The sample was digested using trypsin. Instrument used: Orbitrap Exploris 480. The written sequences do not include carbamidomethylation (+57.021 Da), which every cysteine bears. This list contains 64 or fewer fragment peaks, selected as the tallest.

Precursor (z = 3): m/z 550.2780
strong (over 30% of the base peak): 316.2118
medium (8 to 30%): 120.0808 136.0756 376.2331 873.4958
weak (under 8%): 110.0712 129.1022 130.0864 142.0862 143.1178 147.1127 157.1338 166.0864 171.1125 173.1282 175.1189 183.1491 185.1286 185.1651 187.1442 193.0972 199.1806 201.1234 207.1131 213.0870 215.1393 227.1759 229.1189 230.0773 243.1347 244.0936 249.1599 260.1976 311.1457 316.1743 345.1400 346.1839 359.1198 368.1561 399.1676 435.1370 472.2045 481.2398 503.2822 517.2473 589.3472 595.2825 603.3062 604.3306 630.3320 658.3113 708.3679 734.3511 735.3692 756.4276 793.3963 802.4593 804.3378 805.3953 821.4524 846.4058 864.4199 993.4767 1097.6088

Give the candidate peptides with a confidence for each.
DNELVTLEMTGADLK - 90%

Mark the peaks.
129.1022 y_1-H2O, 130.0864 y_1-NH3, 147.1127 y_1, 230.0773 b_2, 260.1976 y_2, 359.1198 b_3, 472.2045 b_4, 503.2822 y_5, 604.3306 y_6, 735.3692 y_7, 846.4058 y_8-H2O, 864.4199 y_8

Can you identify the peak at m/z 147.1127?
The identity of the m/z 147.1127 peak is y_1: the last residue (K), charge 1+.

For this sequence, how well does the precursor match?
From the calculated m/z, 550.2748, an error of +5.8 ppm follows.

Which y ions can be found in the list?
y1, y2, y5, y6, y7 and y8.

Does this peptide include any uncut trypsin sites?
Missed sites: 0.